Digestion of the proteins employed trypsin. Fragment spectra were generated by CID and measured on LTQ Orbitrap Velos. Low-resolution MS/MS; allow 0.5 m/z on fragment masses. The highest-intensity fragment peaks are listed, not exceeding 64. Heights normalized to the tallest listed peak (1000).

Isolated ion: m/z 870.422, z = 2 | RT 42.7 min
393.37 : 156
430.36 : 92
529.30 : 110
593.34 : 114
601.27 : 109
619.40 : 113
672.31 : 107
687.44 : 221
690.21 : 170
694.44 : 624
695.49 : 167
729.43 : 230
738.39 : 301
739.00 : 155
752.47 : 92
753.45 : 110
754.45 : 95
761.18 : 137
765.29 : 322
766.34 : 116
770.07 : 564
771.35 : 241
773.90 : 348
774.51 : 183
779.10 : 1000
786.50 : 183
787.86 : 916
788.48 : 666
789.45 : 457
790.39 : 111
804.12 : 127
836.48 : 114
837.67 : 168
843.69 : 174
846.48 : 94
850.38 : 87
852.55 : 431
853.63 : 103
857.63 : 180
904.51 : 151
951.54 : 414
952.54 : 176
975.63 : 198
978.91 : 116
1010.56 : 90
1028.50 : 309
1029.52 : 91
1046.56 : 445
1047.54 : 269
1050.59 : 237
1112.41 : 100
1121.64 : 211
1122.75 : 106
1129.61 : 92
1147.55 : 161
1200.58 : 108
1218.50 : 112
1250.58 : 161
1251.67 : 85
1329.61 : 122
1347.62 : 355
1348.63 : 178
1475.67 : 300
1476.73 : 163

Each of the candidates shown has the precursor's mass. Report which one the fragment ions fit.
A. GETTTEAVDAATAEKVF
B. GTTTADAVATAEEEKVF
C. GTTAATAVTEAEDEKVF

(A)
The counts of b and y ions that match are 21 for A, 10 for B and 10 for C.

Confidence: very high
Peak assignments:
m/z 393.37: y3
m/z 593.34: y5
m/z 601.27: b6-H2O
m/z 619.40: b6
m/z 672.31: b7-H2O
m/z 690.21: b7
m/z 694.44: y6
m/z 695.49: y6 isotope
m/z 738.39: b15++
m/z 765.29: y7
m/z 766.34: y7 isotope
m/z 771.35: b8-H2O
m/z 787.86: b16++
m/z 836.48: y8
m/z 904.51: b9
m/z 951.54: y9
m/z 952.54: y9 isotope
m/z 1028.50: b11-H2O
m/z 1029.52: b11-H2O isotope
m/z 1046.56: b11
m/z 1047.54: b11 isotope
m/z 1050.59: y10
m/z 1121.64: y11
m/z 1122.75: y11 isotope
m/z 1129.61: b12-H2O
m/z 1147.55: b12
m/z 1200.58: b13-H2O
m/z 1218.50: b13
m/z 1250.58: y12
m/z 1251.67: y12 isotope
m/z 1329.61: b14-H2O
m/z 1347.62: b14
m/z 1348.63: b14 isotope
m/z 1475.67: b15
m/z 1476.73: b15 isotope